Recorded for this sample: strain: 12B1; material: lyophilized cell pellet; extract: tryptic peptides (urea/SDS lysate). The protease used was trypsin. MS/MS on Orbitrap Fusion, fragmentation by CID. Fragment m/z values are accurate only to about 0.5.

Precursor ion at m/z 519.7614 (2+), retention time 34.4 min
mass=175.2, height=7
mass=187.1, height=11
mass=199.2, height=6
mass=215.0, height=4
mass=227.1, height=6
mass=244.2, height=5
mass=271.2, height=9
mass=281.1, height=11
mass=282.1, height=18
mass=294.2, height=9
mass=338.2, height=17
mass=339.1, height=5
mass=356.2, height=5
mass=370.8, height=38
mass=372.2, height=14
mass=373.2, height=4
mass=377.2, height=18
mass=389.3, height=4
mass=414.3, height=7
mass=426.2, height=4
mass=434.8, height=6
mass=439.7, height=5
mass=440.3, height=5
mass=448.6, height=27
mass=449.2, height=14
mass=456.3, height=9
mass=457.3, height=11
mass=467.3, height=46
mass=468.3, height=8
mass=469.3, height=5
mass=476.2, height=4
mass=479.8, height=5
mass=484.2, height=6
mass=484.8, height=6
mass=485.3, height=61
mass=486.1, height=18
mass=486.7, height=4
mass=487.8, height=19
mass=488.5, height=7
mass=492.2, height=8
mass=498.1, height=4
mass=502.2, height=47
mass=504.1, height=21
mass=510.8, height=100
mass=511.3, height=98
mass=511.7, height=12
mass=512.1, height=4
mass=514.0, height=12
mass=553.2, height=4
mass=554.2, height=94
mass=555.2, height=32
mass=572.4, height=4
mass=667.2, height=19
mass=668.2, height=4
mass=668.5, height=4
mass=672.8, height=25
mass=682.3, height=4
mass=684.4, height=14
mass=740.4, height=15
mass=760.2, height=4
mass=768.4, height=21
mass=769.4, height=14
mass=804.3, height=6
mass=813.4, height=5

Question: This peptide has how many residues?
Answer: 9 residues.

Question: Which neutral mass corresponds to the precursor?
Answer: The neutral mass is 1037.508 Da, from (m/z − 1.00728) × 2.

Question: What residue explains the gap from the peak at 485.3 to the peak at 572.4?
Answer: It works out to 87.1, which fits serine (S) (residue mass 87.0).

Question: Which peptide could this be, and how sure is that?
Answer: AAQTLSEYR, very strong, 99%

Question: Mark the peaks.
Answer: 175.2 -> y1; 338.2 -> y2; 467.3 -> y3; 554.2 -> y4; 667.2 -> y5; 768.4 -> y6; 448.6 -> y7++; 271.2 -> b3; 372.2 -> b4; 485.3 -> b5; 572.4 -> b6; 457.3 -> a5; 510.8 -> prec-H2O++; 373.2 -> b4 M+1; 486.1 -> b5 M+1; 555.2 -> y4 M+1; 668.2 -> y5 M+1

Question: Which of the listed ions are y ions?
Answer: y1, y2, y3, y4, y5, y6 and y7.

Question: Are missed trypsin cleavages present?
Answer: No, none.

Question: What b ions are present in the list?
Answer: b3, b4, b5 and b6.

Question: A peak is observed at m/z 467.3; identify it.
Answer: For m/z 467.3, the assignment is y3: the last 3 residues (EYR), charge 1+.